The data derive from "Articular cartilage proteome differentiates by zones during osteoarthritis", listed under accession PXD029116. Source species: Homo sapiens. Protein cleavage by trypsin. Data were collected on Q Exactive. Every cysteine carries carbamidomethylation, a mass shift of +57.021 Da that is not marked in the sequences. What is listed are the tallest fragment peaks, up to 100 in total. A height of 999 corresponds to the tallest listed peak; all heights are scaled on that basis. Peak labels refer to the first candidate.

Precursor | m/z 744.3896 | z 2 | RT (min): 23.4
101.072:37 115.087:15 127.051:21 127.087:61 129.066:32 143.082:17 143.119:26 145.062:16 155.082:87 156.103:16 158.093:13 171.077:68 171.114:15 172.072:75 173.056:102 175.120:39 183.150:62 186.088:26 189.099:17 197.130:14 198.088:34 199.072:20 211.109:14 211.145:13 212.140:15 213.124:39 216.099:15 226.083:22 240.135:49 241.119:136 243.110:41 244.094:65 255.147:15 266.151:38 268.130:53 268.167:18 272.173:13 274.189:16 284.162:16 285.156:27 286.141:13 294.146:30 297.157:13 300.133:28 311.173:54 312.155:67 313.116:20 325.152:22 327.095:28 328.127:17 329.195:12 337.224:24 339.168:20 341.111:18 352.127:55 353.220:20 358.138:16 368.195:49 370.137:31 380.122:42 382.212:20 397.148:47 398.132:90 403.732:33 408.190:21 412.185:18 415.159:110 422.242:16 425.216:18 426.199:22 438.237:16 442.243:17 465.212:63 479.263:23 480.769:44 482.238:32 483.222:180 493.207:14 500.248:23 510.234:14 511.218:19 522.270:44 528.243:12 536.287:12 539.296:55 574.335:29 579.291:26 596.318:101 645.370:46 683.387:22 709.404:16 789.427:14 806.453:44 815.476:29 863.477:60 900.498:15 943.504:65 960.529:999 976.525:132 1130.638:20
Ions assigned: 960.53 (y10+), 415.16 (b5+), 173.06 (b2+), 596.32 (y6+), 398.13 (b5-NH3+), 155.08 (int PG), 172.07 (int NG), 171.08 (int P[+15.9949]G), 244.09 (b3+), 943.50 (y10-NH3+), 183.15 (int IP-CO), 127.09 (int PG-CO), 863.48 (y9+), 539.30 (y5+), 268.13 (int GPP[+15.9949]), 397.15 (b5-H2O+), 480.77 (y10++), 522.27 (y5-NH3+), 806.45 (y8+), 243.11 (int GAN), 175.12 (y1+), 101.07 (int GA-CO), 403.73 (y8++), 129.07 (int GA), 300.13 (int GANG), 285.16 (int NGI), 186.09 (int AN), 143.12 (int GI-CO), 579.29 (y6-NH3+), 500.25 (a6+), 226.08 (b3-H2O+), 325.15 (int GPP[+15.9949]G), 1130.64 (y12+), 382.21 (int NGIP), 511.22 (b6-NH3+), 268.17 (int GIP), 425.22 (y4-NH3+), 341.11 (b4-NH3+), 442.24 (y4+), 143.08 (int P[+15.9949]G-CO), 709.40 (y7+), 145.06 (a2+), 422.24 (int PGPIG), 358.14 (b4+), 216.10 (a3+), 255.15 (y2-NH3+), 171.11 (int GI), 510.23 (b6-H2O+), 789.43 (y8-NH3+), 211.11 (int PP[+15.9949]), 158.09 (y1-NH3+), 272.17 (y2+), 211.15 (int IP), 528.24 (b6+), 329.20 (y3+)
Assignment: DGANGIPGPIGPP[+15.9949]GPR, 75%